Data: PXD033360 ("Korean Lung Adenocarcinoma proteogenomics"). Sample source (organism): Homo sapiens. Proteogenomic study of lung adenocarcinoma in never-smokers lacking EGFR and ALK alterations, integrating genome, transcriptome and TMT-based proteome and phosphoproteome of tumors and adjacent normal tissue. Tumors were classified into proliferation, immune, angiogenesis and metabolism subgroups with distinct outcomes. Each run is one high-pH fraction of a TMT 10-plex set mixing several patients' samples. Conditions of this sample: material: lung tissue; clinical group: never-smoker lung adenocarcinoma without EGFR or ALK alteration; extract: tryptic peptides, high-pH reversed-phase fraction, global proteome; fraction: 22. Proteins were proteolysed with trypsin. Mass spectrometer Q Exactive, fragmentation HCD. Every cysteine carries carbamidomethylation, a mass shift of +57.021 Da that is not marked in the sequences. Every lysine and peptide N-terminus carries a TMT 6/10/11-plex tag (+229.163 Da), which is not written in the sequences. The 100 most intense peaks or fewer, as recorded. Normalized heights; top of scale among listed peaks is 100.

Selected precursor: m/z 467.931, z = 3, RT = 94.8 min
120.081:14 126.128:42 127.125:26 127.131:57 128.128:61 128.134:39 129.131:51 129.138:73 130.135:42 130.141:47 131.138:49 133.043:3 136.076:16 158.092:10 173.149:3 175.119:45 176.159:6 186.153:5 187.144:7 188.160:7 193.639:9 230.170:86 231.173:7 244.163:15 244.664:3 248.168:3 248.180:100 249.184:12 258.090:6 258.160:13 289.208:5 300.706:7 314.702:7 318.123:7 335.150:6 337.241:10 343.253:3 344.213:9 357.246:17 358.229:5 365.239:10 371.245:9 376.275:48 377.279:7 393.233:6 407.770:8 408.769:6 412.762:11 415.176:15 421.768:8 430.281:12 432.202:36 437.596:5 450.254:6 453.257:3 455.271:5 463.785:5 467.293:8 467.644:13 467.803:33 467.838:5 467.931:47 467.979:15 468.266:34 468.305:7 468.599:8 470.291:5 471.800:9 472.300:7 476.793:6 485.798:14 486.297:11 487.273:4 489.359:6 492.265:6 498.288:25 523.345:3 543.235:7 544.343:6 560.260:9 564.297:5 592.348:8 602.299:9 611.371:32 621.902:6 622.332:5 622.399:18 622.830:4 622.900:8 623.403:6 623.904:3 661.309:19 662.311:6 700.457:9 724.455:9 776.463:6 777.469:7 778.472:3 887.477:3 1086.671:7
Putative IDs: {"RELLTQPCR": 0.99}
Calculated monoisotopic mass: 1400.7761 Da
Intensity explained: 62%
Cleavages seen: 8 of 8
Source protein: Hematopoietic SH2 domain-containing protein (HSH2D, Q96JZ2)
Residues: 118-126
Measured neutral mass: 1400.771 Da
Order taken from the database: none
Annotation:
* 126.128 = tag reporter
* 127.125 = tag reporter
* 127.131 = tag reporter
* 128.128 = tag reporter
* 128.134 = tag reporter
* 129.131 = tag reporter
* 129.138 = tag reporter
* 130.135 = tag reporter
* 130.141 = tag reporter
* 131.138 = tag reporter
* 133.043 = immonium C(cam)
* 158.092 = y1-NH3
* 175.119 = y1
* 193.639 = b1^2+
* 230.170 = tag ion
* 231.173 = tag ion iso1
* 258.160 = b2^2+
* 314.702 = b3^2+
* 318.123 = y2-NH3
* 335.150 = y2
* 371.245 = b4^2+
* 412.762 = b5-H2O^2+
* 415.176 = y3-NH3
* 421.768 = b5^2+
* 432.202 = y3
* 467.931 = precursor^3+
* 468.266 = precursor^3+ iso1
* 468.599 = precursor^3+ iso2
* 476.793 = b6-H2O^2+
* 485.798 = b6^2+
* 486.297 = b6^2+ iso1
* 498.288 = b2-NH3
* 543.235 = y4-NH3
* 560.260 = y4
* 611.371 = b3-NH3
* 661.309 = y5
* 662.311 = y5 iso1
* 724.455 = b4-NH3
* 887.477 = y7